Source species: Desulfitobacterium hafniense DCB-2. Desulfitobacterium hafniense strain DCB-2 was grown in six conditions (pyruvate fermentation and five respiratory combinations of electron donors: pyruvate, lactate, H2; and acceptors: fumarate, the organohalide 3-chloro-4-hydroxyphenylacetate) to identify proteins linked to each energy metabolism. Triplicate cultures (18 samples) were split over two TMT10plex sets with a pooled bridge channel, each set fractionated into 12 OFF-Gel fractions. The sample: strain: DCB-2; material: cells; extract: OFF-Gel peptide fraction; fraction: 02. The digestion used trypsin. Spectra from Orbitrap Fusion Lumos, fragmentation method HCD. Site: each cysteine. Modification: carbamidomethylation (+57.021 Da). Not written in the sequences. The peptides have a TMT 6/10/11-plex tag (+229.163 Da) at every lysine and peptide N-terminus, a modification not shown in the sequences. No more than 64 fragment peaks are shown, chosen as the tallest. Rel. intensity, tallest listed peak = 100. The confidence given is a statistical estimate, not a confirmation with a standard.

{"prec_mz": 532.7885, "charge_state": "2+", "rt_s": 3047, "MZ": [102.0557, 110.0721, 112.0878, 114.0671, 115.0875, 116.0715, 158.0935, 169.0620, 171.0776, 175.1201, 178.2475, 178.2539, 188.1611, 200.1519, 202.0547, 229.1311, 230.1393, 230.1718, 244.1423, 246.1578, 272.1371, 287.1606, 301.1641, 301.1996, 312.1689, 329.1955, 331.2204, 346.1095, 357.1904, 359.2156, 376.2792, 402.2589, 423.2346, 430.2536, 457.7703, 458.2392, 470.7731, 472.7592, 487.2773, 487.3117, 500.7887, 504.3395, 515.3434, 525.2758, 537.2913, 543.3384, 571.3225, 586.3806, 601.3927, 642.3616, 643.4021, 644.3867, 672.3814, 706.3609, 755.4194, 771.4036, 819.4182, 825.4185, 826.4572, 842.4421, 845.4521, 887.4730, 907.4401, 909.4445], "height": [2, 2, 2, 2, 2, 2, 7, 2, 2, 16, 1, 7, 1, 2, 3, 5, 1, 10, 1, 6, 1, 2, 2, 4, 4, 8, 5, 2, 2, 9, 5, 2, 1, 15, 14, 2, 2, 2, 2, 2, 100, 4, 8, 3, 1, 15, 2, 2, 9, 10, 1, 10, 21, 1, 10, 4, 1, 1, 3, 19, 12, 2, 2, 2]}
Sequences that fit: {"EAIEM(+15.99)AR": 0.99}
Mods: oxidation on M5
Elemental formula: C41[13C]4H78N11[15N]O15S
Theoretical neutral mass: 1063.5535 Da
Share of listed intensity explained: 67%
Organism: Desulfitobacterium hafniense
Precursor neutral mass: 1063.562 Da
Order not fixed by the main ion series: none
Fragment assignments: immonium E at 102.0557 | immonium R-NH3 at 112.0878 | y1-NH3 at 158.0935 | y1 at 175.1201 | y2-NH3 at 229.1311 | intact tag at 230.1718 | y2 at 246.1578 | y3-CH4SO at 329.1955 | a1 at 331.2204 | b1 at 359.2156 | a2 at 402.2589 | b2 at 430.2536 | y4-CH4SO at 458.2392 | precursor-CH4SO 2+ at 500.7887 | a3 at 515.3434 | b3 at 543.3384 | y5-CH4SO at 571.3225 | y6-CH4SO at 642.3616 | a4 at 644.3867 | b4 at 672.3814 | y6 at 706.3609 | b5-CH4SO at 755.4194 | b5 at 819.4182 | b6-CH4SO at 826.4572